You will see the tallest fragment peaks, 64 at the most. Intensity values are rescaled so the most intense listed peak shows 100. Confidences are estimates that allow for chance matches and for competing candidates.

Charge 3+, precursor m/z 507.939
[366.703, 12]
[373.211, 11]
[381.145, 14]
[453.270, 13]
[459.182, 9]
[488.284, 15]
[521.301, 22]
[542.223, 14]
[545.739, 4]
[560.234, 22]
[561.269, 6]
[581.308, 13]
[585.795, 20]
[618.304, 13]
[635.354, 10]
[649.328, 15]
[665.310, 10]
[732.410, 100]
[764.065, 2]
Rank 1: EFAETVIPFIAER [90%]
Elemental formula: C71H108N16O21
Share of listed intensity explained: 51%
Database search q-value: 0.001
Order not fixed by the main ion series: E1-I7, I10-R13
Interpreted peaks:
732.410 y6
560.234 b5-H2O
488.284 y4
366.703 y6^2
635.354 y5
459.182 b4-H2O

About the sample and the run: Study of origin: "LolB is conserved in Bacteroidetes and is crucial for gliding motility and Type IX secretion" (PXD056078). Species: Flavobacterium johnsoniae. Protease used: trypsin. Measured on timsTOF Pro.